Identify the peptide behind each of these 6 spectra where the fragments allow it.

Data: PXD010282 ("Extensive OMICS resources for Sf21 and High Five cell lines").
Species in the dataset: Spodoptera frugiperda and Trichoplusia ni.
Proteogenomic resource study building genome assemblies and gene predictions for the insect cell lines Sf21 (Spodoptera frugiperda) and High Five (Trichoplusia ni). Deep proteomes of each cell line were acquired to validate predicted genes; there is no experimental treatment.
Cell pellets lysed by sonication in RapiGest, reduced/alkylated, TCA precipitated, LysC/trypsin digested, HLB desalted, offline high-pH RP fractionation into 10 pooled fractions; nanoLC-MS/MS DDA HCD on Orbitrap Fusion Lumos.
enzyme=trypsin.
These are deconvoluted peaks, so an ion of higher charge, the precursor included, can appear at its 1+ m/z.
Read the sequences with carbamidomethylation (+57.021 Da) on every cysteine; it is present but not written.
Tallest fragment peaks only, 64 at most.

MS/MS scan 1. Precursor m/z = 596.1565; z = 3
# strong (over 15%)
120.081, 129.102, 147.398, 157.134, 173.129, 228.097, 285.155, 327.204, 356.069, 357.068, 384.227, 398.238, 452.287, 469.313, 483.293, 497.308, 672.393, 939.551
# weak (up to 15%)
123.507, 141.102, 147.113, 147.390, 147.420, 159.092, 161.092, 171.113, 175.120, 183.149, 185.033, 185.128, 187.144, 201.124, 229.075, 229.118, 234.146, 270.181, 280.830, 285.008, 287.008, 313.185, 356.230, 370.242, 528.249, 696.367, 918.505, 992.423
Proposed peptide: no peptide assigned
Measured neutral mass: 1785.448 Da

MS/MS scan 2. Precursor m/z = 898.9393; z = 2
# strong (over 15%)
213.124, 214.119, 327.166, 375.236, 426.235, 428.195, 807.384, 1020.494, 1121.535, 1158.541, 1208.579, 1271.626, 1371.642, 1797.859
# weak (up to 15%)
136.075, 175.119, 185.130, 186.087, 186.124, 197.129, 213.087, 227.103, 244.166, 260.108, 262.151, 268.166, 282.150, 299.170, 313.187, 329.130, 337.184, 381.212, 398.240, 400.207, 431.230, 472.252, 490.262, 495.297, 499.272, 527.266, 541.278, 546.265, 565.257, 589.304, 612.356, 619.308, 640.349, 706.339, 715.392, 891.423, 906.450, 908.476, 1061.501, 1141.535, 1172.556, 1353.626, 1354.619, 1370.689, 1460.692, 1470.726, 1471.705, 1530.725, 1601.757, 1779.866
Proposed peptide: unidentified
Measured neutral mass: 1795.864 Da

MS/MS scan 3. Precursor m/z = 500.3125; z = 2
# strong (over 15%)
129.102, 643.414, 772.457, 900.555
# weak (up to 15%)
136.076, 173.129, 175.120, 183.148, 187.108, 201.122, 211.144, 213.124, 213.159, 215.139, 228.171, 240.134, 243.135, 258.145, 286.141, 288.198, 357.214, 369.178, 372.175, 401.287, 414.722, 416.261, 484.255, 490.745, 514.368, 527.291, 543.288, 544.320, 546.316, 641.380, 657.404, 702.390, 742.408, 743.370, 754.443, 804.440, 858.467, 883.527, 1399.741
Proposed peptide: VKEEILLR
Confidence: confident
Calculated mass: 998.6124 Da | Error: -2.0 ppm | Intensity explained: 64% | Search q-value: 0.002 | Measured neutral mass: 998.610 Da
What each peak is:
y1+ 175.12
b2-NH3+ 211.14
int EI-CO 215.14
b2+ 228.17
int KE-H2O 240.13
int EI 243.14
int KE 258.15
b3+ 357.21
int EEI 372.18
y3+ 401.29
y4+ 514.37
y5+ 643.41
y6-H2O+ 754.44
y6+ 772.46
y7-NH3+ 883.53
y7+ 900.56

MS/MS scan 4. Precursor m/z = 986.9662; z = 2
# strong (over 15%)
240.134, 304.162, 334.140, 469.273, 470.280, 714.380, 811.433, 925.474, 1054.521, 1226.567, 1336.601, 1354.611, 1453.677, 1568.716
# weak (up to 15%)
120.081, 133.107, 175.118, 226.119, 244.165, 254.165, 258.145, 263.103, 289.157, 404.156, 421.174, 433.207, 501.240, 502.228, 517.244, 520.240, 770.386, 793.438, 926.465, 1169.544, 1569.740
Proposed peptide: no confident match
Measured neutral mass: 1971.918 Da

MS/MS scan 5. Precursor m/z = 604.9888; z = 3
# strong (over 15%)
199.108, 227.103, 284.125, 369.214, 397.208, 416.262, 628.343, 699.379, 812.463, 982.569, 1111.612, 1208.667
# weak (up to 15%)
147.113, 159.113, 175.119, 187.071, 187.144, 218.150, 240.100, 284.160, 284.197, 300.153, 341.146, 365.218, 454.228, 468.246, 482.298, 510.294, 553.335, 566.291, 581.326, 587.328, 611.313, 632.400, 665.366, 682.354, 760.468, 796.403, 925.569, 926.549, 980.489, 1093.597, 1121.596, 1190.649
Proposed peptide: no confident match
Measured neutral mass: 1811.945 Da

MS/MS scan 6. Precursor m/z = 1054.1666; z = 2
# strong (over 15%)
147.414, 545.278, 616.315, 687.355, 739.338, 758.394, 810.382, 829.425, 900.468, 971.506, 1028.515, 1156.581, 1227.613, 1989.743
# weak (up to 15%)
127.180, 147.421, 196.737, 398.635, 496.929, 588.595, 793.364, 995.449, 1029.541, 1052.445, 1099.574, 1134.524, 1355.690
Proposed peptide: unassigned
Measured neutral mass: 2106.319 Da